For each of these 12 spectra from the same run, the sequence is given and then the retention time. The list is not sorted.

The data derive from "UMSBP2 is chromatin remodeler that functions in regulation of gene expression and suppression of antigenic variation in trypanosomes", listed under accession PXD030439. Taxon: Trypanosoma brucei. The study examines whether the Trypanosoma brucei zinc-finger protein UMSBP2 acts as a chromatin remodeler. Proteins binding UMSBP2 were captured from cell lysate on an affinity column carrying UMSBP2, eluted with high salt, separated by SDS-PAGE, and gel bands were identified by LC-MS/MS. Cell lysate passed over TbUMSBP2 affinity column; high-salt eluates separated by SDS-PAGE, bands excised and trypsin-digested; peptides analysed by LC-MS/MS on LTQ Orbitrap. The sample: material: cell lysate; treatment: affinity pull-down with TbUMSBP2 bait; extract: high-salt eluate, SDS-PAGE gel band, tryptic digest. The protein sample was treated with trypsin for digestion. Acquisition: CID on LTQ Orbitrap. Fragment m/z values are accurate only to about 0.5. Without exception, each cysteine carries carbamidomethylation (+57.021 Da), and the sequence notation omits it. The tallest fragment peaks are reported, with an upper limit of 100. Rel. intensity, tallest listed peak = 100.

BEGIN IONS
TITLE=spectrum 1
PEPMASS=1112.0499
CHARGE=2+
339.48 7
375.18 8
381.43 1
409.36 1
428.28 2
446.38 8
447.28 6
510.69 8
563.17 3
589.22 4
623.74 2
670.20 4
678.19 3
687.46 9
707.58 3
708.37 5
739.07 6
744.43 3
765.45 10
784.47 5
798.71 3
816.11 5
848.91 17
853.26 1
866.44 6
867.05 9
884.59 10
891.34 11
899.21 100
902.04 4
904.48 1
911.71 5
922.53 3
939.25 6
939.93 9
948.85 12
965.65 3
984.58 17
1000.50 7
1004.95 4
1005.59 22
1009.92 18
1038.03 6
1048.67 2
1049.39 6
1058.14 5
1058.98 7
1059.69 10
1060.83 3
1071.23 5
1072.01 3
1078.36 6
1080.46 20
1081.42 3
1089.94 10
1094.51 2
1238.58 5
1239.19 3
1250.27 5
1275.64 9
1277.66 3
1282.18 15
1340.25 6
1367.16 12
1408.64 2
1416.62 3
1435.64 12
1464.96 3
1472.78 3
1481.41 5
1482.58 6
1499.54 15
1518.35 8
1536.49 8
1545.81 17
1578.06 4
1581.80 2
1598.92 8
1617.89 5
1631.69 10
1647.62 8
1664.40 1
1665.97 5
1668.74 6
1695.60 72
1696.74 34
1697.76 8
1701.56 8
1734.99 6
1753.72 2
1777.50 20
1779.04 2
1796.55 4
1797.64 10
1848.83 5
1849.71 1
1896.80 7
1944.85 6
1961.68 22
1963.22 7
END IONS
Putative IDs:
* LTLVTPVCCTM(ox)DEQIAISR, secure, 99%
Peaks accounted for: 899.21 y15++ | 1695.60 y14 | 1696.74 y14 iso1 | 1961.68 b17 | 1777.50 b15 | 1499.54 y12 | 948.85 y16++ | 884.59 b8 | 687.46 y6 | 1647.62 b14-NH3 | 1518.35 b13-H2O | 1536.49 b13 | 375.18 y3 | 1944.85 b17-NH3 | 1078.36 y9 | 1482.58 y12-NH3 | 866.44 b8-H2O | 1481.41 y12-H2O | 1848.83 b16 | 1004.95 y17++ | 1796.55 y15 | 1849.71 b16 iso1
RT: 33.4 min

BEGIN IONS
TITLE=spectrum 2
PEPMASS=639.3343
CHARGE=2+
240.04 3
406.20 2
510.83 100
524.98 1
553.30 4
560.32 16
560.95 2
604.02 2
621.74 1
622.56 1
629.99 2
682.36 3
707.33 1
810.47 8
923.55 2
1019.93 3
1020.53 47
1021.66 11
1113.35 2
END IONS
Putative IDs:
* ASVPIQEFCVK, secure, 99%
Peaks accounted for: 510.83 y8++ | 1020.53 y8 | 560.32 y9++ | 1021.66 y8 iso1 | 810.47 y6 | 553.30 y4 | 240.04 b3-H2O | 682.36 y5 | 406.20 y3 | 707.33 b7-H2O
RT: 30.1 min

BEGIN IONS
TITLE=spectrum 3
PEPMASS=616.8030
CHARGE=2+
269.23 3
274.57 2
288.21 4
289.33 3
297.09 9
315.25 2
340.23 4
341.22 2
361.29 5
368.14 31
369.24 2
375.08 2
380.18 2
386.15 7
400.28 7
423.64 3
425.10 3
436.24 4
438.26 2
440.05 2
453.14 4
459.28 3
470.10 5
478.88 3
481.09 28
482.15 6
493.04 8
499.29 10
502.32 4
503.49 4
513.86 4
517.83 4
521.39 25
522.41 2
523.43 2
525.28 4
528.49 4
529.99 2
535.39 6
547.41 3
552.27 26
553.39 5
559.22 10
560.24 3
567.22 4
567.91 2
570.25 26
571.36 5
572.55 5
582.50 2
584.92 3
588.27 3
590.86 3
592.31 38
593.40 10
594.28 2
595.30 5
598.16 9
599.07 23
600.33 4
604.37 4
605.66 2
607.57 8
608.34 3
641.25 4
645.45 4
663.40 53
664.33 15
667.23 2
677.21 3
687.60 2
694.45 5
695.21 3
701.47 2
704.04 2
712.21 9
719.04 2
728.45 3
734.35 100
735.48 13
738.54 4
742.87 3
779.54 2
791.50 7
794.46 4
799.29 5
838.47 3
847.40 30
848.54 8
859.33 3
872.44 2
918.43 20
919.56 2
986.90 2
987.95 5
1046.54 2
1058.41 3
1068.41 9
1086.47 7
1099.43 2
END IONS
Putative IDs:
* EGGAALAAACDVK, secure, 99%
Peaks accounted for: 734.35 y7 | 663.40 y6 | 592.31 y5 | 368.14 b5-H2O or y7++ | 847.40 y8 | 570.25 b7 | 552.27 b7-H2O or y12++ | 521.39 y4 | 918.43 y9 | 664.33 y6 iso1 | 735.48 y7 iso1 | 499.29 b6 | 593.40 y5 iso1 | 297.09 b4-H2O | 1068.41 b12-H2O | 712.21 b9 | 848.54 y8 iso1 | 386.15 b5 | 361.29 y3 | 571.36 b7 iso1 | 641.25 b8 | 522.41 y4 iso1 | 872.44 b10 | 919.56 y9 iso1 | 1046.54 y11
RT: 22.3 min

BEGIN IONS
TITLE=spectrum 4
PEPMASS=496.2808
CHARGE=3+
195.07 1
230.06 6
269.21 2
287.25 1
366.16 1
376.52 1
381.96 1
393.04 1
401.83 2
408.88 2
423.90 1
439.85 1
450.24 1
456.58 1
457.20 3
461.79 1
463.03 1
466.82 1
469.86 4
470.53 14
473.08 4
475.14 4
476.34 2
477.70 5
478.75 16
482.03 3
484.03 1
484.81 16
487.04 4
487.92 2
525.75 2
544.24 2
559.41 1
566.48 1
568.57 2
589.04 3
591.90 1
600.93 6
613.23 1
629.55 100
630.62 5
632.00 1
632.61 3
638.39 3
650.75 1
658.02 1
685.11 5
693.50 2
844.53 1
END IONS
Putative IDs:
* TQGNLELVSELKR, secure, 99%
Peaks accounted for: 629.55 y11++ | 478.75 y8-NH3++ or y8-H2O++ | 230.06 b2 | 600.93 y10++ | 632.61 y5
RT: 28.7 min

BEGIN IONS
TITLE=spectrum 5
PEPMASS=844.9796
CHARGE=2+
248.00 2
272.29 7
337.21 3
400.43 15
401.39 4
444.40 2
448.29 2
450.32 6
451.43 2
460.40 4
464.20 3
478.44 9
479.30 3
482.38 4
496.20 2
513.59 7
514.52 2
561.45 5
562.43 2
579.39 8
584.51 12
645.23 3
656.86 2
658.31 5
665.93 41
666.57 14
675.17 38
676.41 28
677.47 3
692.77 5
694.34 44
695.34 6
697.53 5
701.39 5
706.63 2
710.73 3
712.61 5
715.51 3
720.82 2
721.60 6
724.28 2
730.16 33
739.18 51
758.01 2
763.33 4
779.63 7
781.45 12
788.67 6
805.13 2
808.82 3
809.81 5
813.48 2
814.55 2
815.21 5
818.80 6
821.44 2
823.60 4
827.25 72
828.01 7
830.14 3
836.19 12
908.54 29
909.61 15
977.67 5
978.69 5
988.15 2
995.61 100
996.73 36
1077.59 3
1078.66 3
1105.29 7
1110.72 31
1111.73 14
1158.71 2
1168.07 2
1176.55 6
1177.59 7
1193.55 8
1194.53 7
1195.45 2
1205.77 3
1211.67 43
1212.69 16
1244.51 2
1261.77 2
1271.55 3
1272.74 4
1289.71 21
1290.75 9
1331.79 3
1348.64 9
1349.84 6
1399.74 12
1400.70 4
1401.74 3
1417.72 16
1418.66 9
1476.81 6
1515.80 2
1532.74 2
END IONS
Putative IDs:
* IVGAHTDSPNLALKPR, secure, 99%
Peaks accounted for: 995.61 y9 | 739.18 y14++ | 694.34 b7 | 1211.67 y11 | 665.93 y12-H2O++ | 675.17 y12++ | 996.73 y9 iso1 | 730.16 y14-H2O++ | 1110.72 y10 | 908.54 y8 | 1289.71 b13 | 1212.69 y11 iso1 | 1417.72 b14 | 400.43 y3 | 909.61 y8 iso1 | 1111.73 y10 iso1 | 584.51 y5 | 836.19 parent-H2O++ | 781.45 b8 | 1399.74 b14-H2O | 478.44 b5 | 1348.64 y12 | 1290.75 b13 iso1 | 1418.66 b14 iso1 | 579.39 b6 | 272.29 y2 | 1176.55 b12 | 450.32 a5 | 695.34 b7 iso1 | 1349.84 y12 iso1 | 1476.81 y14 | 977.67 y9-H2O | 561.45 b6-H2O | 697.53 y6 | 763.33 b8-H2O | 1272.74 b13-NH3 | 460.40 b5-H2O | 401.39 y3 iso1 | 1077.59 a11 | 1331.79 y12-NH3 | 1271.55 b13-H2O | 479.30 b5 iso1 | 1158.71 b12-H2O | 562.43 b6-H2O iso1
RT: 22.8 min

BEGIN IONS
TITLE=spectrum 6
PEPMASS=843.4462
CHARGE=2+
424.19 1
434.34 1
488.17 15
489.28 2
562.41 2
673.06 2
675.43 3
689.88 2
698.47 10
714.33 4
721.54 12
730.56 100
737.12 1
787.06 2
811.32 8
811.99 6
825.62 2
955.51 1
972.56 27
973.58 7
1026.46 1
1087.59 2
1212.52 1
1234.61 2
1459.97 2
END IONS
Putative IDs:
* LLPQM(ox)DPAELKGETK, secure, 99%
Peaks accounted for: 730.56 y13++ | 972.56 y9 | 721.54 y13-H2O++ | 811.32 b7 | 973.58 y9 iso1 | 714.33 b6 | 675.43 y6 | 787.06 y14++ | 1087.59 y10 | 562.41 y5 | 955.51 y9-NH3
RT: 23.5 min

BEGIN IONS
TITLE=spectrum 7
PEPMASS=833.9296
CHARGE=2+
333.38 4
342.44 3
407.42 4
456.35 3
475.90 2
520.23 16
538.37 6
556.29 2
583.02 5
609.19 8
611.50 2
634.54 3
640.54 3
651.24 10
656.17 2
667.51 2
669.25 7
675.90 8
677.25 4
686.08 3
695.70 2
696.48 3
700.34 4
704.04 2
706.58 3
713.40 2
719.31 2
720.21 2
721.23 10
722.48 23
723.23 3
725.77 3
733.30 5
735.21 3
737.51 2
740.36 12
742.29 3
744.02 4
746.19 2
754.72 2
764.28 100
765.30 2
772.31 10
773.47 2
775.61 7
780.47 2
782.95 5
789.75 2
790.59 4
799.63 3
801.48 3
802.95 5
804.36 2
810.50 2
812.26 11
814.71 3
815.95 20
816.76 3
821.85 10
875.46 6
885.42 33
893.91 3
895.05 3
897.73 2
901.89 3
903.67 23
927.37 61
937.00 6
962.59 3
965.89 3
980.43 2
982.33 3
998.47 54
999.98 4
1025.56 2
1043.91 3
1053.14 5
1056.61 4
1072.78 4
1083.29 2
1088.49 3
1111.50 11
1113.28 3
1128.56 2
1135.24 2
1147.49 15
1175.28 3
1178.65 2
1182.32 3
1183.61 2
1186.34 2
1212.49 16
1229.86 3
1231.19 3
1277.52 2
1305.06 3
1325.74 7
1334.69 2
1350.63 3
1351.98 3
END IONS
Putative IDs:
* ELVLTLAYPM(ox)PM(ox)EK, secure, 99%
Peaks accounted for: 764.28 y6 | 927.37 y7 | 998.47 y8 | 885.42 b8-H2O | 722.48 b7-H2O | 903.67 b8 | 520.23 y4 | 1212.49 y10 | 1147.49 b10 | 740.36 b7 | 1111.50 y9 | 651.24 b6-H2O | 1325.74 y11 | 669.25 b6 | 538.37 b5-H2O | 765.30 y6 iso1 | 980.43 y8-H2O
RT: 35.2 min

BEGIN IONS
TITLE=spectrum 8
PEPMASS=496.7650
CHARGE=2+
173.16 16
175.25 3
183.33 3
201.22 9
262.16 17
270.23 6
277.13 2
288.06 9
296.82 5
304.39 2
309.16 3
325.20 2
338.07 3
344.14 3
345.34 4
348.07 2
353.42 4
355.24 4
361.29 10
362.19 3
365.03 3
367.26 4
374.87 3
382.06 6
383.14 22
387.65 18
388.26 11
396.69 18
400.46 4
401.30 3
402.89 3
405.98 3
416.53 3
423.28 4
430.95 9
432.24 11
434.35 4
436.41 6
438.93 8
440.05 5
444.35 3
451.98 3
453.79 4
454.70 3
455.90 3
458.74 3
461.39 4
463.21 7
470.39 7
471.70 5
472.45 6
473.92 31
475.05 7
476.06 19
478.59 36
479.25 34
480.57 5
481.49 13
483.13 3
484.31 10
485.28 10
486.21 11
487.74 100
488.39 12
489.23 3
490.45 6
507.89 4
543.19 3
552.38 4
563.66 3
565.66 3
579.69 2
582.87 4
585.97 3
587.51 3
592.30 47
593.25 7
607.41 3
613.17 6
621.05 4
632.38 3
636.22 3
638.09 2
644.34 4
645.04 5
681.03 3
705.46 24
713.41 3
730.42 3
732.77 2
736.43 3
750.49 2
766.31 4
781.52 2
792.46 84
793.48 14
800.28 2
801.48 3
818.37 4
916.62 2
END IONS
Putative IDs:
* SLSICAVSR, secure, 99%
Peaks accounted for: 487.74 parent-H2O++ | 792.46 y7 | 592.30 y5 | 705.46 y6 | 396.69 y7++ | 262.16 y2 | 173.16 a2 | 793.48 y7 iso1 | 432.24 y4 | 361.29 y3 | 201.22 b2 | 288.06 b3 | 593.25 y5 iso1 | 270.23 b3-H2O | 818.37 b8 | 175.25 y1 | 362.19 y3 iso1 | 713.41 b7-H2O | 632.38 b6
RT: 24.8 min

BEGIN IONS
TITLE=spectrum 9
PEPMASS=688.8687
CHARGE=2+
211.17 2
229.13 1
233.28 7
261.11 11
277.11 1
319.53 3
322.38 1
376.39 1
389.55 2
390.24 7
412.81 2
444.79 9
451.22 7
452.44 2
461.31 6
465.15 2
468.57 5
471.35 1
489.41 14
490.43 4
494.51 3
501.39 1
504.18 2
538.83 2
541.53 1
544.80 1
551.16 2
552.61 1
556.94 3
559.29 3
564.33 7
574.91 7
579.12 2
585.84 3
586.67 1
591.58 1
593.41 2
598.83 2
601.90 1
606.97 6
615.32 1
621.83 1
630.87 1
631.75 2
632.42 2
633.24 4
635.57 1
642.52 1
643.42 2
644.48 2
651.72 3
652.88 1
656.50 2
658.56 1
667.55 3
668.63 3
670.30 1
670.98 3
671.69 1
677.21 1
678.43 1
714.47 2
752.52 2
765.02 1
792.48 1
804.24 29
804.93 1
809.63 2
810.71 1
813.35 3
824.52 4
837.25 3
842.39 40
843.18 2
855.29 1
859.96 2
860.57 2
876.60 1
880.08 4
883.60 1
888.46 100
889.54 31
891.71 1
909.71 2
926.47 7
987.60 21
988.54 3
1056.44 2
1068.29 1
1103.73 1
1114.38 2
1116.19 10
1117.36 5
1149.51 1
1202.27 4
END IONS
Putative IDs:
* LFEVPNLIEM(ox)R, secure, 99%
Peaks accounted for: 888.46 y7 | 889.54 y7 iso1 | 987.60 y8 | 489.41 b4 | 261.11 b2 | 444.79 y7++ | 451.22 y3 | 564.33 y4 | 390.24 b3 | 926.47 b8 | 233.28 a2 | 461.31 a4 | 490.43 b4 iso1 | 813.35 b7 | 494.51 y8++ | 988.54 y8 iso1
RT: 37.4 min

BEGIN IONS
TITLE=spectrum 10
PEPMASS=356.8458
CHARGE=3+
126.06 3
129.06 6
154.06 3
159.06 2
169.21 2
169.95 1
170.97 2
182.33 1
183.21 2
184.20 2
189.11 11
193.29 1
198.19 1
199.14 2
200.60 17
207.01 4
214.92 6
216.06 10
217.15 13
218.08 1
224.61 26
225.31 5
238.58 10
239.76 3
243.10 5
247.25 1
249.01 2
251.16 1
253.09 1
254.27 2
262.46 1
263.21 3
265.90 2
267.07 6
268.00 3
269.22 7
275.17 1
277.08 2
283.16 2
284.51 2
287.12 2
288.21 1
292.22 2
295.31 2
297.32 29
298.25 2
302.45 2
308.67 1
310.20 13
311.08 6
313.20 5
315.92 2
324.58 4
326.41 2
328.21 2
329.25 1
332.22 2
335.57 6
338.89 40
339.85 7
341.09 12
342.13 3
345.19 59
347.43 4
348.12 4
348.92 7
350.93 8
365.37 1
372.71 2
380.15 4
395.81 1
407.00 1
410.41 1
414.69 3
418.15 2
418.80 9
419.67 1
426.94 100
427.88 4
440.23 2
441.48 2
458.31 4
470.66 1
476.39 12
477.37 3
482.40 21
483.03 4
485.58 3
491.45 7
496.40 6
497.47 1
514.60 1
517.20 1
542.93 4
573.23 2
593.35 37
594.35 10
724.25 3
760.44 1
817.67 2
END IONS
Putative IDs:
* SEKMPWYK, secure, 99%
Peaks accounted for: 426.94 y6++ | 345.19 b3 | 593.35 y4 | 297.32 y4++ | 482.40 y7-H2O++ | 217.15 b2 | 310.20 y2 | 476.39 b4 | 189.11 a2 | 594.35 y4 iso1 | 238.58 b4++ | 350.93 parent-H2O+++ | 491.45 y7++ | 496.40 y3 | 477.37 b4 iso1 | 573.23 b5 | 497.47 y3 iso1
RT: 24.9 min

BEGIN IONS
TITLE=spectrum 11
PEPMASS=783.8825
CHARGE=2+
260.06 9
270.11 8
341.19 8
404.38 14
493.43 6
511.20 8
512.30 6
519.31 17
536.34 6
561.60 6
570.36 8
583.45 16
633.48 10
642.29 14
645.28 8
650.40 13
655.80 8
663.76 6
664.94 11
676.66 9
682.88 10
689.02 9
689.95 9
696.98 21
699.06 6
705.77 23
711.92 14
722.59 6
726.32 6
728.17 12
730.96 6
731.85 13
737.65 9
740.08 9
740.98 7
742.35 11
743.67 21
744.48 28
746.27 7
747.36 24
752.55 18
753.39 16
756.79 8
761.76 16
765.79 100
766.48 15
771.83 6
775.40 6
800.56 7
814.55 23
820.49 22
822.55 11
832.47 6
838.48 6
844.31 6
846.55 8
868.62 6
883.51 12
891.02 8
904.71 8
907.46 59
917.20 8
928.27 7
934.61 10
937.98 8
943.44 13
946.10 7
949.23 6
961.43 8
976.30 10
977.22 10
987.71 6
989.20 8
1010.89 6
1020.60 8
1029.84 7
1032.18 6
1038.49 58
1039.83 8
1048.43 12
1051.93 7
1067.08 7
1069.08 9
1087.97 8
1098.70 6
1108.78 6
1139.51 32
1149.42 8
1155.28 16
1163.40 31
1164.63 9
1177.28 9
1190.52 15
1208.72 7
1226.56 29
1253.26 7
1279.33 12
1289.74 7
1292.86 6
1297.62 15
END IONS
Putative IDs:
* GVIASTMCEVDGSLK, secure, 99%
Peaks accounted for: 907.46 y8 | 1038.49 y9 | 1139.51 y10 | 1163.40 b11 | 1226.56 y11 | 747.36 y7 | 820.49 b8 | 519.31 y5 | 1297.62 y12 | 642.29 b7-H2O | 404.38 y4 | 1048.43 b10 | 570.36 y10++ | 341.19 b4 | 270.11 b3
RT: 34.0 min

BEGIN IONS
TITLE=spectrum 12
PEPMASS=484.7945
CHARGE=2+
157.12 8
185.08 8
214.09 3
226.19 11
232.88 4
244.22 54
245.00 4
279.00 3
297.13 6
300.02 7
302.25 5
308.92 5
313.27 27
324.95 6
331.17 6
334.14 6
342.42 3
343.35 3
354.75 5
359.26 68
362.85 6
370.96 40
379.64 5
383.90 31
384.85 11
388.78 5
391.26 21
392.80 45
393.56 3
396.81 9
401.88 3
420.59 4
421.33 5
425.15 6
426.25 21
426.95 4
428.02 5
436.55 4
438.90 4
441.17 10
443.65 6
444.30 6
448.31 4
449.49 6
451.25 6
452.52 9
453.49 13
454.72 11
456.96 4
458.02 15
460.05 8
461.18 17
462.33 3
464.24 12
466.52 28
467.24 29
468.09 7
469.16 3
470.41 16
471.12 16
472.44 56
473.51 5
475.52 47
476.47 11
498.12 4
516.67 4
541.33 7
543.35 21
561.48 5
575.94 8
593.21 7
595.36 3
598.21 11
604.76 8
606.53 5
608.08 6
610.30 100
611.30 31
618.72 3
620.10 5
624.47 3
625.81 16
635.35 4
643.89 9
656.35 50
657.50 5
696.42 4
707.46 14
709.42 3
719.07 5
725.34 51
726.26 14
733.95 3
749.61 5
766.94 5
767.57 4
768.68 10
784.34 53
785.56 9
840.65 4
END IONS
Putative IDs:
* AIQLALDPK, secure, 99%
Peaks accounted for: 610.30 b6 | 359.26 y3 | 472.44 y4 | 244.22 y2 | 784.34 y7 | 725.34 b7 | 656.35 y6 | 475.52 parent-H2O++ | 392.80 y7++ | 611.30 b6 iso1 | 313.27 b3 | 543.35 y5 | 426.25 b4 | 707.46 b7-H2O | 726.26 b7 iso1 | 226.19 y2-H2O | 157.12 a2 | 185.08 b2 | 473.51 y4 iso1 | 657.50 y6 iso1
RT: 28.6 min